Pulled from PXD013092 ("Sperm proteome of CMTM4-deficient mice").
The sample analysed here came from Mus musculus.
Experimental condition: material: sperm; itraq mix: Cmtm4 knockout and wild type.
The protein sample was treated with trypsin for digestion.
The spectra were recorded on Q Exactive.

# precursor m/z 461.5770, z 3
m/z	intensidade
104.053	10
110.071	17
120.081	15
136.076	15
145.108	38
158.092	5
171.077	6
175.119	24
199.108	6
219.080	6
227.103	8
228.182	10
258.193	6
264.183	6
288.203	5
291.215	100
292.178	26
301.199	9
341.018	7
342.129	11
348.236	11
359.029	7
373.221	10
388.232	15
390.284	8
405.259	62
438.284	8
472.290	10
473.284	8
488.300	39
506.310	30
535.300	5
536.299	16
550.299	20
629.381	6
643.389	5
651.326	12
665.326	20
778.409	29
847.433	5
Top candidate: [iTRAQ4plex]-FITPEDMNK[iTRAQ4plex]
Confidence in the match: 99%
Molecular formula: C56[13C]6H99N13[15N]2O18S
Calculated mass: 1381.7155 Da
Precursor mass error: -4.6 ppm
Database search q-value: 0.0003
Protein match: Heat shock 70 kDa protein 4L (Hspa4l, P48722)
Neutral mass: 1381.709 Da
Residues whose order the peaks leave open: P4-E5, M7-N8
Peak annotations: y1 = 291.215, b2 = 405.259, b3-H2O = 488.300, intact tag = 145.108, b3 = 506.310, b1 = 292.178, y3 = 536.299, y2-NH3 = 388.232, immonium F = 120.081, y4 = 651.326, PED internal = 342.129, immonium M = 104.053, PE internal = 227.103, a1 = 264.183, TP internal = 199.108, b6 = 847.433